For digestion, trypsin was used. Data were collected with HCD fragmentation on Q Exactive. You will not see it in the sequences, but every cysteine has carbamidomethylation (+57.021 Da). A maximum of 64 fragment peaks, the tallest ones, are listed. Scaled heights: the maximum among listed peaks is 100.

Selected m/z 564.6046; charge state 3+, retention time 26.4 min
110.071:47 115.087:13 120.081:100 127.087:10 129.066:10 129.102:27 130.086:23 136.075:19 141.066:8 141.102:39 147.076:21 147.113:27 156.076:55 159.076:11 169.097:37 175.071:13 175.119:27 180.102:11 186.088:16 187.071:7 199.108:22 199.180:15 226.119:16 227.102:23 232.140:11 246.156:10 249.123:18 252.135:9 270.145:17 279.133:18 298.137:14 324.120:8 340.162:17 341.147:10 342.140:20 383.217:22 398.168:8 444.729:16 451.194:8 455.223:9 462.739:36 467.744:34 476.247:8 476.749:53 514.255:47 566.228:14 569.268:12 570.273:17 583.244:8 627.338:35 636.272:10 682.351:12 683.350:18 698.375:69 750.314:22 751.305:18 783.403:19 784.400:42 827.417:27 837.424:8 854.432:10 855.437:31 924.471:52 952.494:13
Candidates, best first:
- QGGPQDANPEAIMHAR (secure, 99%)
Mods: none
Precursor mass error: +4.4 ppm
Matched intensity: 35%
Measured neutral mass: 1690.792 Da
Order taken from the database: Q1-G2, G3-P4, Q5-D6, A7-N8
Ions assigned:
175.119,y1
246.156,y2
383.217,y3
514.255,y4
627.338,y5
698.375,y6
827.417,y7
924.471,y8
462.739,y8^2
186.088,b2
340.162,b4
583.244,b6
451.194,b5-NH3
636.272,b7-H2O
750.314,b8-H2O
751.305,b8-NH3
298.137,PEA internal
341.147,PQD internal
398.168,GPQD internal
110.071,immonium H